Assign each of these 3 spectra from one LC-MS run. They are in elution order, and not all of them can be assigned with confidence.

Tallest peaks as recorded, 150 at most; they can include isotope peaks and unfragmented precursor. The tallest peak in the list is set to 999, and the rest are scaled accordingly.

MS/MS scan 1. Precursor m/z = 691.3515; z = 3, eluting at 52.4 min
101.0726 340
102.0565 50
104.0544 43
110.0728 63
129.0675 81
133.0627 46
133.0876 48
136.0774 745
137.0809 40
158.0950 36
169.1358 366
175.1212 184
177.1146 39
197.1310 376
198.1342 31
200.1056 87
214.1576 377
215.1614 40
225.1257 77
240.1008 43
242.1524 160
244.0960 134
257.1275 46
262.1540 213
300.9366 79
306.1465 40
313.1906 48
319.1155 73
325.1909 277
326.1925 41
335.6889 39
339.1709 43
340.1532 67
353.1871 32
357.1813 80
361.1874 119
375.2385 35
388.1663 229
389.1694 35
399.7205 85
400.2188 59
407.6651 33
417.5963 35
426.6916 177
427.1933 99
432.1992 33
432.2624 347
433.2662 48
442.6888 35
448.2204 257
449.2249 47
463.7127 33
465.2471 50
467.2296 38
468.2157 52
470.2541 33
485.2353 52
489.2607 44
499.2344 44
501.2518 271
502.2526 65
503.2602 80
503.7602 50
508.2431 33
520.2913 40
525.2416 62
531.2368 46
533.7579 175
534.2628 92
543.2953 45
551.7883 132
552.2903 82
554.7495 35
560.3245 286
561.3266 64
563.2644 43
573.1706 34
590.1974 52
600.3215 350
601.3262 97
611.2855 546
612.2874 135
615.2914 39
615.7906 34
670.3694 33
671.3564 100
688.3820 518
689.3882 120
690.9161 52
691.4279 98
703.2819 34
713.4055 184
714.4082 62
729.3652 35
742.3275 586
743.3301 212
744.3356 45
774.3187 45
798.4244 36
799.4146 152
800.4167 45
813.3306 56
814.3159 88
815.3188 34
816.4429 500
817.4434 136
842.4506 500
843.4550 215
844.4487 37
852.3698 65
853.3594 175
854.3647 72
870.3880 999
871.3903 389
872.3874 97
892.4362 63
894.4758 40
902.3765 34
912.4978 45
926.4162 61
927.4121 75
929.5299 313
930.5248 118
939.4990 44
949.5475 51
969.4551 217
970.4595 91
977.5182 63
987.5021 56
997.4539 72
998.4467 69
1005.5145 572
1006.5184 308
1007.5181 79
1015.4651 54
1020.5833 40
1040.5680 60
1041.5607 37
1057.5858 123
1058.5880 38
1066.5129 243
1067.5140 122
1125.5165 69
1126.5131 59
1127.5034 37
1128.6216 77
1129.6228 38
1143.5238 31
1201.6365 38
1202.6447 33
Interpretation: SYHIVIEYPVQMYSGER as its M+1 isotope
Confidence in the match: 99%
Close rivals: n/a
Peak assignments: Q immonium (101.0726), E immonium (102.0565), M immonium (104.0544), H immonium (110.0728), Y immonium (136.0774), Y immonium iso1 (137.0809), y1-NH3+ (158.0950), internal PV-CO (169.1358), y1+ (175.1212), internal PV (197.1310), internal PV iso1 (198.1342), y5++ (306.1465), internal PVQ (325.1909), internal PVQ iso1 (326.1925), y3+ (361.1874), b3+ (388.1663), b3+ iso1 (389.1694), y7-H2O++ (426.6916), y7-H2O++ iso1 (427.1933), y4+ (448.2204), y4+ iso1 (449.2249), y8++ (485.2353), b4+ (501.2518), b4+ iso1 (502.2526), b8++ (503.2602), b8++ iso1 (503.7602), y9-NH3++ (525.2416), y9++ (533.7579), y9++ iso1 (534.2628), b9++ (551.7883), b9++ iso1 (552.2903), b5+ (600.3215), b5+ iso1 (601.3262), y5+ (611.2855), y5+ iso1 (612.2874), y10++ (615.2914), y10++ iso1 (615.7906), b6+ (713.4055), b6+ iso1 (714.4082), y6+ (742.3275), y6+ iso1 (743.3301), y6+ iso2 (744.3356), b7+ (842.4506), b7+ iso1 (843.4550), y7-H2O+ (852.3698), y7-NH3+ (853.3594), y7-NH3+ iso1 (854.3647), y7+ (870.3880), y7+ iso1 (871.3903), y7+ iso2 (872.3874), y8+ (969.4551), y8+ iso1 (970.4595), a8+ (977.5182), b8-H2O+ (987.5021), b8+ (1005.5145), b8+ iso1 (1006.5184), b8+ iso2 (1007.5181), y9+ (1066.5129), y9+ iso1 (1067.5140), b10+ (1201.6365), b10+ iso1 (1202.6447)

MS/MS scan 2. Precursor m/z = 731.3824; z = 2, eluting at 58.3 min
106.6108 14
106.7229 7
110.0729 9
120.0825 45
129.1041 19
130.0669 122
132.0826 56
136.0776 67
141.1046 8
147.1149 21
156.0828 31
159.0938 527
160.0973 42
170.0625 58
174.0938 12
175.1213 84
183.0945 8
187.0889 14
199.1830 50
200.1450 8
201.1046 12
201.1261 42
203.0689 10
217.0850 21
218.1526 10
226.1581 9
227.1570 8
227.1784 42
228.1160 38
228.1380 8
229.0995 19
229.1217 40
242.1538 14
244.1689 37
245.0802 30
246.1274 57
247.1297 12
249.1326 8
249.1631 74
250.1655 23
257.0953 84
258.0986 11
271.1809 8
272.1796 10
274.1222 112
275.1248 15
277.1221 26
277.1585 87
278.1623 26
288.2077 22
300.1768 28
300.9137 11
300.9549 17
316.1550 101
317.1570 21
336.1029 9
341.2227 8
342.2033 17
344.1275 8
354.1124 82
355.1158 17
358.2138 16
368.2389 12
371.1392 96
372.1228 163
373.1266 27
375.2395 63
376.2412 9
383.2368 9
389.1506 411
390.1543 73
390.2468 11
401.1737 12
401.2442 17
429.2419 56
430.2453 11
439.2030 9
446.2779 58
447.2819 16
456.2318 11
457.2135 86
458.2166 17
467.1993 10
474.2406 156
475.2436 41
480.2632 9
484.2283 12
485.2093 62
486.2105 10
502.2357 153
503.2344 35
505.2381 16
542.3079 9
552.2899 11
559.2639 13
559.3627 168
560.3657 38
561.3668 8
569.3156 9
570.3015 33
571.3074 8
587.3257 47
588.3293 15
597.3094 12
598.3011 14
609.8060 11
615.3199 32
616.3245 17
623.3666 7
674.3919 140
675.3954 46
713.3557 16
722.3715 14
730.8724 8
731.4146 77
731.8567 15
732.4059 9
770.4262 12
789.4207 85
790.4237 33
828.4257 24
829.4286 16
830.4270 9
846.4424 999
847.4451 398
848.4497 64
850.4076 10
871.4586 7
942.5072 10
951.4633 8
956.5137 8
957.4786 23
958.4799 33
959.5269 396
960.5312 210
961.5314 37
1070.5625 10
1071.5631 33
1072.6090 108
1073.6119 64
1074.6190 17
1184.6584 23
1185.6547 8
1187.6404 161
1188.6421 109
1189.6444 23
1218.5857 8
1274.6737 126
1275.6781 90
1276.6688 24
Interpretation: WSDLIGDDLASLR as its M+1 isotope
Confidence in the match: 99%
Close rivals: n/a
Peak assignments: W immonium (159.0938), W immonium iso1 (160.0973), y1+ (175.1213), internal LI-CO (199.1830), internal SL (201.1261), internal SD (203.0689), internal LI (227.1784), internal DL (229.1217), a2+ (246.1274), a2+ iso1 (247.1297), y2-NH3+ (271.1809), b2+ (274.1222), b2+ iso1 (275.1248), y2+ (288.2077), internal SDL (316.1550), internal SDL iso1 (317.1570), y3-NH3+ (358.2138), b3-H2O+ (371.1392), y3+ (375.2395), y3+ iso1 (376.2412), b3+ (389.1506), b3+ iso1 (390.1543), internal IGDD (401.1737), internal SDLI (429.2419), internal SDLI iso1 (430.2453), y4+ (446.2779), y4+ iso1 (447.2819), a4+ (474.2406), a4+ iso1 (475.2436), y9++ (480.2632), b4-H2O+ (484.2283), b4+ (502.2357), b4+ iso1 (503.2344), y5+ (559.3627), y5+ iso1 (560.3657), y5+ iso2 (561.3668), a5+ (587.3257), a5+ iso1 (588.3293), b5-H2O+ (597.3094), b5+ (615.3199), b5+ iso1 (616.3245), y6+ (674.3919), y6+ iso1 (675.3954), precursor-NH3++ (722.3715), y7+ (789.4207), y7+ iso1 (790.4237), y8-H2O+ (828.4257), y8-H2O+ iso1 (829.4286), y8-H2O+ iso2 (830.4270), y8+ (846.4424), y8+ iso1 (847.4451), y8+ iso2 (848.4497), y9-NH3+ (942.5072), y9+ (959.5269), y9+ iso1 (960.5312), y9+ iso2 (961.5314), y10+ (1072.6090), y10+ iso1 (1073.6119), y10+ iso2 (1074.6190), y11+ (1187.6404), y11+ iso1 (1188.6421), y11+ iso2 (1189.6444), y12+ (1274.6737), y12+ iso1 (1275.6781)

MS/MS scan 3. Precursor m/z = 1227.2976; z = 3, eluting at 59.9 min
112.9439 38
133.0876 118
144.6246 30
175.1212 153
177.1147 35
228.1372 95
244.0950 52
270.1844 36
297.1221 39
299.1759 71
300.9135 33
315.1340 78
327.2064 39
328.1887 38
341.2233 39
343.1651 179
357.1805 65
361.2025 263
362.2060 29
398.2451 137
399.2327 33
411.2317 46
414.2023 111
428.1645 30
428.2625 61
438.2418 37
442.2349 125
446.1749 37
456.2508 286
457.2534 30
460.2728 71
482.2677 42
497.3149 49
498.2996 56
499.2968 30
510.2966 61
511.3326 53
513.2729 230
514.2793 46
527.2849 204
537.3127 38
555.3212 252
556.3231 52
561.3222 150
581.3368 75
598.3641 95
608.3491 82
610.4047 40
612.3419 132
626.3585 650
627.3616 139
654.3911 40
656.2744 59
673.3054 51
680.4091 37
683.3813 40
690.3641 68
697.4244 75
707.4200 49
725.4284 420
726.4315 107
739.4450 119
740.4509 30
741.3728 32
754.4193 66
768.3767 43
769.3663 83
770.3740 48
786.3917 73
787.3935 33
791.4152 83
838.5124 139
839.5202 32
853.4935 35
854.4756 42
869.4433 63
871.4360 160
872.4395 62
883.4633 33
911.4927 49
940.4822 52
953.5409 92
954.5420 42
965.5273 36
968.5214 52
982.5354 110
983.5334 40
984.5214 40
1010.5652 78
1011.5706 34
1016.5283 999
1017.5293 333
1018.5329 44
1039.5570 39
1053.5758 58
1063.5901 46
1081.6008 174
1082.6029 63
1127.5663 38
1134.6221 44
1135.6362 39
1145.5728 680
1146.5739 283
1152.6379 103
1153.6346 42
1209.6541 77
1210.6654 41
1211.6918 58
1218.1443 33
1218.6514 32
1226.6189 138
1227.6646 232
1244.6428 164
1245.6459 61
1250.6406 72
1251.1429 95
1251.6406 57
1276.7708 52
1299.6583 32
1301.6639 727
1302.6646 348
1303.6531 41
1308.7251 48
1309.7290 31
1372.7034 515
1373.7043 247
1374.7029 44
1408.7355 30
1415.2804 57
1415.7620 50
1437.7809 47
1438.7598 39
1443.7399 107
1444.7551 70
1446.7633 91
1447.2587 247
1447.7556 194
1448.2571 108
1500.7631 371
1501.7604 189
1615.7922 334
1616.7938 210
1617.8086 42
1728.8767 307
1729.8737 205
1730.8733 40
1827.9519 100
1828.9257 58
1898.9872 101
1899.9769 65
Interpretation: EANMLNIPVVAM(+15.99)IDTN(+0.98)ANPEVVDVKIPANDDAIR as its M+1 isotope
Confidence in the match: 80%
Close rivals: EANMLNIPVVAM(+15.99)IDTNANPEVVDVKIPANDDAIR as its M+2 isotope [10%]
Either deamidation, or the instrument picked a heavier isotope.
Peak assignments, taking the likeliest candidate: y1+ (175.1212), b3-H2O+ (297.1221), b3+ (315.1340), b4-H2O+ (428.1645), b4+ (446.1749), b6-NH3+ (656.2744), b6+ (673.3054), y14-NH3++ (754.4193), b7-H2O+ (768.3767), b7-NH3+ (769.3663), b7-NH3+ iso1 (770.3740), b7+ (786.3917), b7+ iso1 (787.3935), y8+ (871.4360), y8+ iso1 (872.4395), y18++ (968.5214), y9+ (984.5214), b11-H2O+ (1134.6221), y11+ (1211.6918), b12+ (1299.6583), y27++ (1447.2587), y27++ iso1 (1447.7556), y27++ iso2 (1448.2571)

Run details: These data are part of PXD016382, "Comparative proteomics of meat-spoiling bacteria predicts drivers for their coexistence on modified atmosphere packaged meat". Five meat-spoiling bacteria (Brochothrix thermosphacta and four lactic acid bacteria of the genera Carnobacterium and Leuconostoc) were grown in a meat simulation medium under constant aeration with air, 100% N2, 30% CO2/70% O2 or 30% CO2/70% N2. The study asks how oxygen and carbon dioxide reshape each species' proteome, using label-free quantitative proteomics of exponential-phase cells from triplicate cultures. Experimental condition: material: bacterial cells; medium: meat simulation medium; time: exponential growth phase. Digestion of the proteins employed trypsin. MS2 spectra: HCD, acquired on Q Exactive HF-X.